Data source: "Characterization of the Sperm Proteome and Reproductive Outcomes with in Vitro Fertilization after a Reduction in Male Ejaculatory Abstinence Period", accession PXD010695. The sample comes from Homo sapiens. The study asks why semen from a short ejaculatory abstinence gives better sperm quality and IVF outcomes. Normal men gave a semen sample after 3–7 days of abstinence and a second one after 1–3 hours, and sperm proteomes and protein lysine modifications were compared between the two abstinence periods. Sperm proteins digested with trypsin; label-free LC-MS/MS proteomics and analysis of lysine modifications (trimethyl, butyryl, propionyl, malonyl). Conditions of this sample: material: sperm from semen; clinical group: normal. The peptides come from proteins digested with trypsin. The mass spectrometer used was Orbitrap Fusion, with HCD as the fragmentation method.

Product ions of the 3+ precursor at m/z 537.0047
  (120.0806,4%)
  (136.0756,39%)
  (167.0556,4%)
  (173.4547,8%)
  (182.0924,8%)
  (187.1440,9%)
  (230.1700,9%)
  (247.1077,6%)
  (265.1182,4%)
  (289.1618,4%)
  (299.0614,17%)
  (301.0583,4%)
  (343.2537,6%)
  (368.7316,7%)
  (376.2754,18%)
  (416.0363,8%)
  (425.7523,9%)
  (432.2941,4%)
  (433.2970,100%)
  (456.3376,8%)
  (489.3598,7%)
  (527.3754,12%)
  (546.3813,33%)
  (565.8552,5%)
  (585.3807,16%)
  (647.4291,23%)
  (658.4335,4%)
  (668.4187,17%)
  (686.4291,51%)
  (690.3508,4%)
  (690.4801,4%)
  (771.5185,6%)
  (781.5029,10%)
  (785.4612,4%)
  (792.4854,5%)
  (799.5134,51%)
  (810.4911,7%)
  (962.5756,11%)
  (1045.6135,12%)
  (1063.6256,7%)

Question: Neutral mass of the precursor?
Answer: 1607.992 Da, from (m/z − 1.00728) × 3.

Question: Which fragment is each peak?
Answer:
433.2970 → y2
799.5134 → b5
686.4291 → b4
136.0756 → Y immonium
546.3813 → y3
647.4291 → y4
376.2754 → y1
668.4187 → b4-H2O
585.3807 → b3
1045.6135 → b7-H2O
962.5756 → b6
781.5029 → b5-H2O
230.1700 → cleaved tag
456.3376 → b2
1063.6256 → b7
810.4911 → y5
343.2537 → b1
771.5185 → a5
247.1077 → int. YT-H2O
792.4854 → y5-H2O
265.1182 → int. YT
658.4335 → a4

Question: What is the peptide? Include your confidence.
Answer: [TMT6plex]-ILETLYTLGK[TMT6plex], 99%

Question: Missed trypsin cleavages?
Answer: Zero missed sites.